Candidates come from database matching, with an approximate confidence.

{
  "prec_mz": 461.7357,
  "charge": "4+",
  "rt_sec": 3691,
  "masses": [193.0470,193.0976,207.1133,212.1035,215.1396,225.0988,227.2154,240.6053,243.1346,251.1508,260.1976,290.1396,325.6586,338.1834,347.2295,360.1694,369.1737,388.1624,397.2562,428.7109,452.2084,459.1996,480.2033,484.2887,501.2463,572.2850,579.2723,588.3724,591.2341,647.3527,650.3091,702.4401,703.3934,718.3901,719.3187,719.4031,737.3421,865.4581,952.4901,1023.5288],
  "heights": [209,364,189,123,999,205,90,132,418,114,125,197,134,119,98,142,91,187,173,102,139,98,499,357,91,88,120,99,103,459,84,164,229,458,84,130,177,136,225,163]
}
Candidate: IEPNMHVASFAYSHIK
ID confidence: 0.99
Modifications: none
Molecular formula: C84H126N22O23S
Precursor mass error: +2.7 ppm
Intensity explained: 63%
Bonds covered: 9 of 15
Fragment assignments:
212.10  internal PN
215.14  a2
225.10  internal SH
243.13  b2
251.15  internal HI
260.20  y2
338.18  internal SHI
388.16  internal YSH
397.26  y3
459.20  internal AYSH
480.20  internal PNMH
484.29  y4
501.25  internal YSHI
579.27  internal PNMHV
647.35  y5
650.31  internal PNMHVA
718.39  y6
865.46  y7
952.49  y8
1023.53  y9

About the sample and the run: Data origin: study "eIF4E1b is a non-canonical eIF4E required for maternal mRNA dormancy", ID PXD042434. Origin (species): Danio rerio. For digestion, trypsin was used. Fragmentation | HCD.